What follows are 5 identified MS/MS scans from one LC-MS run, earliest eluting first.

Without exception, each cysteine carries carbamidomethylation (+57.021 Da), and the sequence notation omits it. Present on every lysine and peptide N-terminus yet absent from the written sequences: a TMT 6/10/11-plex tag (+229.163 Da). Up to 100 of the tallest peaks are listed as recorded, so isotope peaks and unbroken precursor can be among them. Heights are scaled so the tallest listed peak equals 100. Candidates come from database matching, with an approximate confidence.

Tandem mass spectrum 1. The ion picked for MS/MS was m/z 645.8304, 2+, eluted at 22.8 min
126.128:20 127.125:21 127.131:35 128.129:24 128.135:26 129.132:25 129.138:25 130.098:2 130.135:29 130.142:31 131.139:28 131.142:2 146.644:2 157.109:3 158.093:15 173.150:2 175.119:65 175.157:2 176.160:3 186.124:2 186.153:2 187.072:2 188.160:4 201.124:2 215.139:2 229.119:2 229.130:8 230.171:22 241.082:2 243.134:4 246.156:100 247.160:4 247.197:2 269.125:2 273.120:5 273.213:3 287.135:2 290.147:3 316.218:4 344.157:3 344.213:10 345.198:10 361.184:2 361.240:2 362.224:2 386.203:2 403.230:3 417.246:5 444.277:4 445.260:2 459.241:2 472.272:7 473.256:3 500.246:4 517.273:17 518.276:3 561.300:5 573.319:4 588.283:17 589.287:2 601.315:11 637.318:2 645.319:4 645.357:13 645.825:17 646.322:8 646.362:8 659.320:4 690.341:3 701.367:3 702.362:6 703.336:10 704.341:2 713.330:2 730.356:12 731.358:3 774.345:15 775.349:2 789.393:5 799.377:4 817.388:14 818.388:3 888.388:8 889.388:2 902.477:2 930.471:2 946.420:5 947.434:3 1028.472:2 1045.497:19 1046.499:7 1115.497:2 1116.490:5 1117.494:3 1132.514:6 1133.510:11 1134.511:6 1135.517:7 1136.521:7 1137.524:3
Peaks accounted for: {"175.119": "y1 +R", "246.156": "y2 +A", "361.184": "y3 +D", "561.300": "y5 +SI", "690.341": "y6 +E", "344.213": "b1 +N", "472.272": "b2 +Q", "601.315": "b3 +E", "730.356": "b4 +E", "817.388": "b5 +S", "930.471": "b6 +I", "1045.497": "b7 +D", "157.109": "y1-18", "158.093": "y1-17", "229.130": "y2-17", "344.157": "y3-17", "713.330": "b4-17", "799.377": "b5-18", "1028.472": "b7-17", "316.218": "a1", "444.277": "a2", "573.319": "a3", "702.362": "a4", "789.393": "a5", "902.477": "a6", "637.318": "precursor-17^2", "645.825": "precursor^2", "187.072": "internal DA", "201.124": "internal SI", "229.119": "internal ID", "230.171": "cleaved tag", "126.128": "reporter ion", "127.125": "reporter ion", "127.131": "reporter ion", "128.129": "reporter ion", "128.135": "reporter ion", "129.132": "reporter ion", "129.138": "reporter ion", "130.135": "reporter ion", "130.142": "reporter ion", "131.139": "reporter ion", "131.142": "reporter ion", "247.160": "y2 M+1", "646.322": "precursor^2 M+1", "731.358": "b4 M+1", "818.388": "b5 M+1", "1046.499": "b7 M+1"}
Candidates:
1. NQEESIDAR (very high)
Calculated monoisotopic mass: 1289.6414 Da | Protein: Protein flightless-1 homolog (Flii, Q9JJ28) | Residues: 459-467
Probable second peptide in the scan: DQDADNLDR, 2+, precursor 645.81. Ions: y2 290.147, y3 403.230, b2 473.256, y4 517.273, b3 588.283, b4 659.320, y6 703.336, b5 774.345, b6 888.388, y8 946.420

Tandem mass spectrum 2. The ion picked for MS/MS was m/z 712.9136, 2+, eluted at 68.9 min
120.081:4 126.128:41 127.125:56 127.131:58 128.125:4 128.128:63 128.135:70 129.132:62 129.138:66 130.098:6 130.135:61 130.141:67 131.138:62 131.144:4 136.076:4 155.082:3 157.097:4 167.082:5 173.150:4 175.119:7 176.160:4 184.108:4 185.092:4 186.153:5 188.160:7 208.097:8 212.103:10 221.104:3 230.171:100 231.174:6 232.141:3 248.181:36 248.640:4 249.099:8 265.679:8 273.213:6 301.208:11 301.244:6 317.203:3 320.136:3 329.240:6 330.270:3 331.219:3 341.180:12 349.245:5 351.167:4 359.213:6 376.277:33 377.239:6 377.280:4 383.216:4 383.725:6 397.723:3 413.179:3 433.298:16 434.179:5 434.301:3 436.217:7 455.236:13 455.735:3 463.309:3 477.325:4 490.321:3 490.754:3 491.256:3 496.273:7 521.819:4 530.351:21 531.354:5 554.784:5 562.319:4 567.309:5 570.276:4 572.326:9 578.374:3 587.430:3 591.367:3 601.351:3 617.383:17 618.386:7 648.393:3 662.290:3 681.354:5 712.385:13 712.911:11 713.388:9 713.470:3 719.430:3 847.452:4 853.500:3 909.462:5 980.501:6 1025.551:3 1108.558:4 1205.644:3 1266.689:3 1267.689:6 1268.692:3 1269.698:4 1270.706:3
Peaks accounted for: {"376.277": "y1 +K", "477.325": "y2 +T", "578.374": "y3 +T", "853.500": "y5 +FQ", "1025.551": "y7 +GD", "301.208": "b1 +A", "572.326": "b4 +VGD", "847.452": "b6 +FQ", "273.213": "a1", "712.911": "precursor^2", "120.081": "immonium F", "230.171": "cleaved tag", "126.128": "reporter ion", "127.125": "reporter ion", "127.131": "reporter ion", "128.125": "reporter ion", "128.128": "reporter ion", "128.135": "reporter ion", "129.132": "reporter ion", "129.138": "reporter ion", "130.135": "reporter ion", "130.141": "reporter ion", "131.138": "reporter ion", "131.144": "reporter ion", "231.174": "cleaved tag M+1", "377.280": "y1 M+1"}
Candidates:
1. AVGDFQTTK (high)
Calculated monoisotopic mass: 1423.8077 Da | Protein: Integrin alpha-V (Itgav, P43406) | Residues: 352-360

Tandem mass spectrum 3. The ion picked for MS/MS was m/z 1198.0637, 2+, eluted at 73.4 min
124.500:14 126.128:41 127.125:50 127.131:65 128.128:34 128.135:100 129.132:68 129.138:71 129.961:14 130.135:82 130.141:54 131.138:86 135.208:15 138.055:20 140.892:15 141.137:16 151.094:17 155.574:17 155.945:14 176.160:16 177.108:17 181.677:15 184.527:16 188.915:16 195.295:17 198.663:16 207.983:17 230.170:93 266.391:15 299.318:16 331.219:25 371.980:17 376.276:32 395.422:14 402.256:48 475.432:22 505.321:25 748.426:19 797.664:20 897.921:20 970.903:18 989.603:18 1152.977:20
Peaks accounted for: {"376.276": "y1 +K", "505.321": "y2 +E", "331.219": "b1 +T", "402.256": "b2 +A", "230.170": "cleaved tag", "126.128": "reporter ion", "127.125": "reporter ion", "127.131": "reporter ion", "128.128": "reporter ion", "128.135": "reporter ion", "129.132": "reporter ion", "129.138": "reporter ion", "130.135": "reporter ion", "130.141": "reporter ion", "131.138": "reporter ion"}
Candidates:
1. TAFNTDQGSACSYEEEK (high)
Calculated monoisotopic mass: 2394.1051 Da

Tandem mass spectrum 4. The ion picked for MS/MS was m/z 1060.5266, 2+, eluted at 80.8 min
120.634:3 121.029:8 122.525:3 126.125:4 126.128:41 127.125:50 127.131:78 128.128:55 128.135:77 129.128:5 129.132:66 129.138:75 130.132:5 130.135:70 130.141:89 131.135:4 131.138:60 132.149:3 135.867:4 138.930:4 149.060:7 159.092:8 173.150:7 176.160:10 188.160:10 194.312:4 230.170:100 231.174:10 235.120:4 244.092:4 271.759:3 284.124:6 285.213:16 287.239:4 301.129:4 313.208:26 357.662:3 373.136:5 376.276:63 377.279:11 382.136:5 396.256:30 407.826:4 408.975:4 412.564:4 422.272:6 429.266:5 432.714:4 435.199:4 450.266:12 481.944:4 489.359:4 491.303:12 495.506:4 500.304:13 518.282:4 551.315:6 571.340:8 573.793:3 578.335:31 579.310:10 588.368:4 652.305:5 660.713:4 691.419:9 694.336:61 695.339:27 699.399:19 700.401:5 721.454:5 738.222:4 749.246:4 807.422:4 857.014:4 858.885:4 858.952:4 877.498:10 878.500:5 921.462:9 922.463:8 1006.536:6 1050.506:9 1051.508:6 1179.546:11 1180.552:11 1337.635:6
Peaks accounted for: {"376.276": "y1 +K", "491.303": "y2 +D", "578.335": "y3 +S", "691.419": "y4 +I", "877.498": "y5 +W", "1006.536": "y6 +E", "450.266": "b2-64", "579.310": "b3-64", "694.336": "b4-64", "807.422": "b5-64", "921.462": "b6-64", "1050.506": "b7-64", "1179.546": "b8-64", "373.136": "internal NEE", "382.136": "internal HED", "159.092": "immonium W", "230.170": "cleaved tag", "126.125": "reporter ion", "126.128": "reporter ion", "127.125": "reporter ion", "127.131": "reporter ion", "128.128": "reporter ion", "128.135": "reporter ion", "129.128": "reporter ion", "129.132": "reporter ion", "129.138": "reporter ion", "130.132": "reporter ion", "130.135": "reporter ion", "130.141": "reporter ion", "131.135": "reporter ion", "131.138": "reporter ion", "231.174": "cleaved tag M+1", "377.279": "y1 M+1", "695.339": "b4-64 M+1", "878.500": "y5 M+1", "922.463": "b6-64 M+1", "1051.508": "b7-64 M+1", "1180.552": "b8-64 M+1"}
Candidates:
1. M[Oxidation]HEDINEEWISDK (very high)
Calculated monoisotopic mass: 2119.0298 Da | Protein: NADH-ubiquinone oxidoreductase 75 kDa subunit, mitochondrial (Ndufs1, Q91VD9) | Residues: 277-289

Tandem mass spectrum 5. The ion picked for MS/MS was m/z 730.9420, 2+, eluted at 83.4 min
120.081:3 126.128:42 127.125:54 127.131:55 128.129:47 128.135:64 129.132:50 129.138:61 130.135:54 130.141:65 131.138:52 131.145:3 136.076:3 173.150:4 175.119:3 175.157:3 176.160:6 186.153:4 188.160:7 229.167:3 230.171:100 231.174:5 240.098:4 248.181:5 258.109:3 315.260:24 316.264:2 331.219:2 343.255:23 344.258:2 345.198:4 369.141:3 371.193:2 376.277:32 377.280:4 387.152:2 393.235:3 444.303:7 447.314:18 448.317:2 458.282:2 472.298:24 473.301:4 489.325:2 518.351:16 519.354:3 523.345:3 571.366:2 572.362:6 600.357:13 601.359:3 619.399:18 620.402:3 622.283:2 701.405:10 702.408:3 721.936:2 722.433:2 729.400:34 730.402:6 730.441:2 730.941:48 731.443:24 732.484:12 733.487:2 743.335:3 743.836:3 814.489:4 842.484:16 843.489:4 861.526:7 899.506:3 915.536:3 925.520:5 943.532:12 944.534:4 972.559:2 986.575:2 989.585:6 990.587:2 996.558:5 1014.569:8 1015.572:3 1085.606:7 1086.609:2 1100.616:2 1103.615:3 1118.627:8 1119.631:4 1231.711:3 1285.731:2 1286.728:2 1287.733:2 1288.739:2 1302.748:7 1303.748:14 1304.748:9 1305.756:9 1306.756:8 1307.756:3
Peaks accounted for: {"376.277": "y1 +K", "447.314": "y2 +A", "518.351": "y3 +A", "619.399": "y4 +T", "861.526": "y6 +EL", "989.585": "y7 +Q", "1118.627": "y8 +E", "343.255": "b1 +I", "472.298": "b2 +E", "600.357": "b3 +Q", "842.484": "b5 +EL", "943.532": "b6 +T", "1014.569": "b7 +A", "1085.606": "b8 +A", "972.559": "y7-17", "1100.616": "y8-18", "925.520": "b6-18", "996.558": "b7-18", "315.260": "a1", "444.303": "a2", "572.362": "a3", "814.489": "a5", "915.536": "a6", "986.575": "a7", "721.936": "precursor-18^2", "722.433": "precursor-17^2", "730.941": "precursor^2", "240.098": "internal EQ-18", "258.109": "internal EQ", "369.141": "internal EQE-18", "371.193": "internal QEL", "387.152": "internal EQE", "230.171": "cleaved tag", "126.128": "reporter ion", "127.125": "reporter ion", "127.131": "reporter ion", "128.129": "reporter ion", "128.135": "reporter ion", "129.132": "reporter ion", "129.138": "reporter ion", "130.135": "reporter ion", "130.141": "reporter ion", "131.138": "reporter ion", "131.145": "reporter ion", "231.174": "cleaved tag M+1", "316.264": "a1 M+1", "344.258": "b1 M+1", "377.280": "y1 M+1", "448.317": "y2 M+1", "473.301": "b2 M+1", "519.354": "y3 M+1", "601.359": "b3 M+1", "620.402": "y4 M+1", "731.443": "precursor^2 M+1", "843.489": "b5 M+1", "944.534": "b6 M+1", "990.587": "y7 M+1", "1015.572": "b7 M+1", "1086.609": "b8 M+1", "1119.631": "y8 M+1"}
Candidates:
1. IEQELTAAK (very high)
Calculated monoisotopic mass: 1459.8652 Da | Protein: Charged multivesicular body protein 4b (Chmp4b, Q9D8B3) | Residues: 47-55

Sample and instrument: organism=Mus musculus. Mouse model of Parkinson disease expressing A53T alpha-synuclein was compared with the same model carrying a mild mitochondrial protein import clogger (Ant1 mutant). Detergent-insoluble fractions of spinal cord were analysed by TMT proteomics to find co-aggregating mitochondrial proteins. Sample conditions: material: spinal cord, Triton X-100 insoluble fraction; extract: 0.5% Triton X-100 insoluble fraction. Proteolytic enzyme: trypsin. The spectra were recorded on Orbitrap Fusion Lumos.